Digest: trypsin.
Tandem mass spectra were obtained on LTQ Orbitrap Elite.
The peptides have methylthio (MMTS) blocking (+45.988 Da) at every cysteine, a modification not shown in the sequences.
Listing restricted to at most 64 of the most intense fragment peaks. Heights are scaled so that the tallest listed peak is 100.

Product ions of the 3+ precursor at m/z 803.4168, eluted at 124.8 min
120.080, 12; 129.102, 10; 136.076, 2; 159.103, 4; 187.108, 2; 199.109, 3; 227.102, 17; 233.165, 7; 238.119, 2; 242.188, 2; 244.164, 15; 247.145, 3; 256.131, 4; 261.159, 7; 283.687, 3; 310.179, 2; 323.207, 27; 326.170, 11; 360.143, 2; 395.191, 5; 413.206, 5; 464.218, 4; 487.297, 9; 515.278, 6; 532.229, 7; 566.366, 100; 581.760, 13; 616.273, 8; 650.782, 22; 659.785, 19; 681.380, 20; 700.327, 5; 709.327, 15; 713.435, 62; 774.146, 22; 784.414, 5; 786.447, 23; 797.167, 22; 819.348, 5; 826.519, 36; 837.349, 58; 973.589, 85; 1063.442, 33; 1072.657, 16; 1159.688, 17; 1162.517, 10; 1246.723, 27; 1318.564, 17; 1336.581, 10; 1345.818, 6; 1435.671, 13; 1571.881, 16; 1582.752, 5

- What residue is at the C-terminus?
  It is lysine (K).

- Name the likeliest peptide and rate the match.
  {"KPCICTVPEVSSVFIFPPKPK": "very strong, 99%"}

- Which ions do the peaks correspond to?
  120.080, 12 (imm F); 129.102, 10 (y1-H2O); 136.076, 2 (n/a); 159.103, 4 (n/a); 187.108, 2 (int VS); 199.109, 3 (int PE-CO); 227.102, 17 (int PE); 233.165, 7 (int FI-CO); 238.119, 2 (n/a); 242.188, 2 (n/a); 244.164, 15 (y2); 247.145, 3 (int VF); 256.131, 4 (n/a); 261.159, 7 (int FI); 283.687, 3 (y5 2+); 310.179, 2 (n/a); 323.207, 27 (int PPK); 326.170, 11 (int VPE); 360.143, 2 (int PCI); 395.191, 5 (n/a); 413.206, 5 (int PEVS); 464.218, 4 (n/a); 487.297, 9 (y8 2+); 515.278, 6 (n/a); 532.229, 7 (b9 2+); 566.366, 100 (y5); 581.760, 13 (b10 2+); 616.273, 8 (b11-H2O 2+); 650.782, 22 (n/a); 659.785, 19 (b12-H2O 2+); 681.380, 20 (n/a); 700.327, 5 (n/a); 709.327, 15 (b13-H2O 2+); 713.435, 62 (y6); 774.146, 22 (n/a); 784.414, 5 (n/a); 786.447, 23 (y14 2+); 797.167, 22 (n/a); 819.348, 5 (n/a); 826.519, 36 (y7); 837.349, 58 (b7); 973.589, 85 (y8); 1063.442, 33 (b9); 1072.657, 16 (y9); 1159.688, 17 (y10); 1162.517, 10 (b10); 1246.723, 27 (y11); 1318.564, 17 (b12-H2O); 1336.581, 10 (b12); 1345.818, 6 (n/a); 1435.671, 13 (n/a); 1571.881, 16 (y14); 1582.752, 5 (n/a)

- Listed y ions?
  y2, y5, y6, y7, y8, y9, y10, y11 and y14.